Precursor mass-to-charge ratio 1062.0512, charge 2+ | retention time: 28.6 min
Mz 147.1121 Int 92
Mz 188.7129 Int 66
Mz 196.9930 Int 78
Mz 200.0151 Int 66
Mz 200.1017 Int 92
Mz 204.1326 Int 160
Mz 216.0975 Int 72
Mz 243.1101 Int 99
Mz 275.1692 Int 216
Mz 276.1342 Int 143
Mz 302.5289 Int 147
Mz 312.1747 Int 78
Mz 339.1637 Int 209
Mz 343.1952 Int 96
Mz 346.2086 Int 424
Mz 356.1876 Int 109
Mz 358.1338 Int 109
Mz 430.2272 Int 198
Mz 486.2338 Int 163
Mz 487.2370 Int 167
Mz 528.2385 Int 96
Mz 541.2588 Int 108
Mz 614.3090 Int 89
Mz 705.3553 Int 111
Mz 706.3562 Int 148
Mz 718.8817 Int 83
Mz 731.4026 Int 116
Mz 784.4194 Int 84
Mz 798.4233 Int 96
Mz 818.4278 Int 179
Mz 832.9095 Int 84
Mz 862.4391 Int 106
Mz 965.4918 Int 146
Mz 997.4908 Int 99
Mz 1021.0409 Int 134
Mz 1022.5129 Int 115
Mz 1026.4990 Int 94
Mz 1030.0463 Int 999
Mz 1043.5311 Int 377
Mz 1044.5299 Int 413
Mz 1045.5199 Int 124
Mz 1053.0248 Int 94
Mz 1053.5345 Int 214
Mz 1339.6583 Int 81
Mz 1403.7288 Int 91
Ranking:
1. AVNQDKKNM[+15.9949]LFSGTNIAAGK | high
Modifications: oxidation on M9 | Chemical formula: C90H151N27O30S | Calculated monoisotopic mass: 2122.0841 Da | Mass error: +1.8 ppm | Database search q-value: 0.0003 | Precursor neutral mass: 2122.088 Da
What each peak is: 147.1121 is y1+; 200.1017 is internal AAG; 204.1326 is y2+; 275.1692 is y3+; 346.2086 is y4+; 358.1338 is internal NQD; 528.2385 is b5+; 731.4026 is y8+; 784.4194 is b7+; 798.4233 is y15++; 818.4278 is y9+; 832.9095 is b15++; 965.4918 is y10+; 1030.0463 is p-CH4SO++; 1045.5199 is b9+; 1053.0248 is p-H2O++; 1053.5345 is p-NH3++; 1339.6583 is y13+

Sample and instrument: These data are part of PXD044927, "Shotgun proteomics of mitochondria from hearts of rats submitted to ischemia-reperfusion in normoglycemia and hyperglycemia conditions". Sample species: Rattus norvegicus. The sample: material: cardiac mitochondria; treatment: ex vivo ischemia-reperfusion; medium: hyperglycemic Krebs-Henseleit buffer. Cleavage enzyme: trypsin. The mass spectrometer was Q Exactive HF.